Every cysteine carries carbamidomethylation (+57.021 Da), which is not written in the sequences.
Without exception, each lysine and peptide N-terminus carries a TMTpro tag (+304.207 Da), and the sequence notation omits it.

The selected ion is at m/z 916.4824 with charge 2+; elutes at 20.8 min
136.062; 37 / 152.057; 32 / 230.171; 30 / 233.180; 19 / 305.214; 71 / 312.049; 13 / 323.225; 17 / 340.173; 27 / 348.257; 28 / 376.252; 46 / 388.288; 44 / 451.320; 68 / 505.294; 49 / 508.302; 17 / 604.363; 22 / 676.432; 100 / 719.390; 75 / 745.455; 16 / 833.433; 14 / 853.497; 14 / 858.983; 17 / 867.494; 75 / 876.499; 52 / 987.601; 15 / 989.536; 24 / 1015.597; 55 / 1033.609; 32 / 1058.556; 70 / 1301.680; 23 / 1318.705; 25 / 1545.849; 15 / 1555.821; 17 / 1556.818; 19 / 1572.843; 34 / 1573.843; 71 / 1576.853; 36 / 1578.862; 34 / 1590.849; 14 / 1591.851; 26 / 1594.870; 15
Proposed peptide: AEVDNRS[+79.9663]PQK
Probability: 99%
Modified residues: phosphorylation on S7; Calculated monoisotopic mass: 1830.9486 Da; Bond coverage: 8 of 9; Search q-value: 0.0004; From protein: ORC ubiquitin ligase 1 (Obi1, Q8K2Y0); Location: 204-213; Measured neutral mass: 1830.950 Da
Peaks accounted for:
136.062; 37 [none] / 152.057; 32 [none] / 230.171; 30 [none] / 233.180; 19 [none] / 305.214; 71 [cleaved tag] / 312.049; 13 [none] / 323.225; 17 [none] / 340.173; 27 [none] / 348.257; 28 [a1] / 376.252; 46 [b1] / 388.288; 44 [none] / 451.320; 68 [y1] / 505.294; 49 [b2] / 508.302; 17 [y6-H3PO4++] / 604.363; 22 [b3] / 676.432; 100 [y3] / 719.390; 75 [b4] / 745.455; 16 [y4-H3PO4] / 833.433; 14 [b5] / 853.497; 14 [none] / 858.983; 17 [none] / 867.494; 75 [parent-H3PO4++] / 876.499; 52 [none] / 987.601; 15 [none] / 989.536; 24 [b6] / 1015.597; 55 [y6-H3PO4] / 1033.609; 32 [none] / 1058.556; 70 [b7-H3PO4] / 1301.680; 23 [none] / 1318.705; 25 [none] / 1545.849; 15 [none] / 1555.821; 17 [none] / 1556.818; 19 [none] / 1572.843; 34 [none] / 1573.843; 71 [none] / 1576.853; 36 [none] / 1578.862; 34 [none] / 1590.849; 14 [none] / 1591.851; 26 [none] / 1594.870; 15 [none]

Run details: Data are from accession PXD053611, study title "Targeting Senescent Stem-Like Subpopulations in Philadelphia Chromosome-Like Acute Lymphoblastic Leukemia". Taxon: Mus musculus. Experimental condition: run type: fraction series; material: leukemia cells from xenograft; health: CRLF2-rearranged Ph-like B-cell acute lymphoblastic leukemia; treatment: ruxolitinib in vivo; extract: TiO2 phosphopeptide enrichment; mixed channels: ruxolitinib 0, 3, 7, 28, 56 days in two xenograft models; fraction: 11. Peptides were produced with trypsin as the protease. Acquisition: HCD on Q Exactive HF.